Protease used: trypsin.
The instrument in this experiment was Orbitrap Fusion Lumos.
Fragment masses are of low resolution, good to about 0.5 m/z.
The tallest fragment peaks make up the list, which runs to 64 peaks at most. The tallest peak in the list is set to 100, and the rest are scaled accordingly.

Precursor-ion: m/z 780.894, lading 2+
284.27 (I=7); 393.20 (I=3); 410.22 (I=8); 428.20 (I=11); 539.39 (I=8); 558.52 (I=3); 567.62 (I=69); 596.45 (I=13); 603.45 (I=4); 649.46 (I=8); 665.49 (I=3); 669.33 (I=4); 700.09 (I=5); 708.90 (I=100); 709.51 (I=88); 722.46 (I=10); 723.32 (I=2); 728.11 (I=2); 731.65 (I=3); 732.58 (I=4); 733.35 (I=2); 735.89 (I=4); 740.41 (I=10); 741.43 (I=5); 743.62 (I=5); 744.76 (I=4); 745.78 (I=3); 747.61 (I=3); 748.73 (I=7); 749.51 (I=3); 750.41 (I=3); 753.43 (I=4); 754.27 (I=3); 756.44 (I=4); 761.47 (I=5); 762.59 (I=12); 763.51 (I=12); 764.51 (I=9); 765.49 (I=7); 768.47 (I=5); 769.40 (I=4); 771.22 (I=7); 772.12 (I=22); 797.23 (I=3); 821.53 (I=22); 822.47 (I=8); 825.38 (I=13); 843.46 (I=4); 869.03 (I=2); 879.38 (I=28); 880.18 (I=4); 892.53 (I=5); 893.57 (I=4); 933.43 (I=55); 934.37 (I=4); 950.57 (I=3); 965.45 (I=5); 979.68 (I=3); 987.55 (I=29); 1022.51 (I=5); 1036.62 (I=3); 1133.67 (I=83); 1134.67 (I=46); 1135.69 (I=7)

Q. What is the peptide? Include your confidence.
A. GSPGEPGSAGPAGPPGLR - 99%

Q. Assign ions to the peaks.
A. b5-H2O (410.22) | b5 (428.20) | y5 (539.39) | y13^2 (567.62) | y6 (596.45) | y7-H2O (649.46) | b8 (669.33) | y16^2 (708.90) | b9-H2O (722.46) | b9-H2O M+1 (723.32) | b9 (740.41) | b9 M+1 (741.43) | y8 (764.51) | prec-H2O^2 (772.12) | y9 (821.53) | y9 M+1 (822.47) | y10 (892.53) | b12 (965.45) | y11 (979.68) | b13 (1022.51) | y12 (1036.62) | y13 (1133.67) | y13 M+1 (1134.67)

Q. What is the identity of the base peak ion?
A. The peak at m/z 708.90 is assigned to y16^2, which represents the last 16 residues (PGEPGSAGPAGPPGLR), charge 2+.

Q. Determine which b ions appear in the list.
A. b5, b8, b9, b12 and b13.

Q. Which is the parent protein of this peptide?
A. Collagen alpha-2(I) chain (Col1a2, P02466), residues 388 to 405.

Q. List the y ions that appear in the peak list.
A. y5, y6, y8, y9, y10, y11, y12, y13 and y16.